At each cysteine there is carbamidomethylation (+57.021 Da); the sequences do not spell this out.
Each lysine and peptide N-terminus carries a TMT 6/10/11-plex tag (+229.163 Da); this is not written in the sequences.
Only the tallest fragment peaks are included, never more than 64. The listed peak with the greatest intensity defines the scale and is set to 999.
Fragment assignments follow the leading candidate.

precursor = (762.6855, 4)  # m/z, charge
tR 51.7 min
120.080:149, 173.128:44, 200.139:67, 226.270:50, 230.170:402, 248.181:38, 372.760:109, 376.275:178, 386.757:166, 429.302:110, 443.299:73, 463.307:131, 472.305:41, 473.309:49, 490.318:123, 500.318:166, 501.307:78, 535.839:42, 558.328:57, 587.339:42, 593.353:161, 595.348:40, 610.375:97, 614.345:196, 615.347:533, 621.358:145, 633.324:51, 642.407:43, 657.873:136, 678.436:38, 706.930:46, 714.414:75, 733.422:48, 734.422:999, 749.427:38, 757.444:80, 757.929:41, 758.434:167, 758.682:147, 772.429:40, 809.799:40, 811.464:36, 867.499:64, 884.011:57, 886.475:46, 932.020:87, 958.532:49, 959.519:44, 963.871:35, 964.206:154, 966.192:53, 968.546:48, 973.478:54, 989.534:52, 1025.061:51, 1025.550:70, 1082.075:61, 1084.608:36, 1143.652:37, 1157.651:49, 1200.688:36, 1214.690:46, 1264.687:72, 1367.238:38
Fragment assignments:
mz,ion
120.080,imm. F
230.170,tag ion
376.275,y1+
386.757,b3++
443.299,b4++
472.305,y2-H2O+
490.318,y2+
500.318,b5++
535.839,b6++
593.353,b7++
595.348,b12+++
621.358,y3+
657.873,b8++
714.414,b9++
757.929,b10++
758.434,precursor-NH3++++
758.682,precursor-NH3++++ iso1
809.799,b18+++
867.499,y13++
884.011,b12-NH3++
932.020,y14++
968.546,y6+
989.534,y15++
1025.061,y16++
1082.075,y17++
1157.651,b17++
1264.687,y9+
Call: KGQLNADEISLRPAQSFLMNK, high
Modifications: only the fixed ones
Calculated mass: 3046.7206 Da
Precursor error: -2.5 ppm
Backbone bonds with an ion: 14 of 20
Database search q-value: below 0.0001
Source protein: Eukaryotic translation initiation factor 4 gamma 2 (EIF4G2, P78344)
Species: Homo sapiens

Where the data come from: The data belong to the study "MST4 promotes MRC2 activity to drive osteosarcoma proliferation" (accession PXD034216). In terms of species, the sample is from Homo sapiens. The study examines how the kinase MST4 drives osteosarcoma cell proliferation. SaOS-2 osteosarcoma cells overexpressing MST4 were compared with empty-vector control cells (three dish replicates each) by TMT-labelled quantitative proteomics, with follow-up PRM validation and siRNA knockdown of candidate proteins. Recorded for this sample: strain: SaOS-2; material: osteosarcoma cells; tmt mix: MST4 overexpression and empty vector control, three replicates each. Protein digestion was performed with trypsin. The peptide ions were fragmented by HCD; the mass spectrometer was Orbitrap Fusion.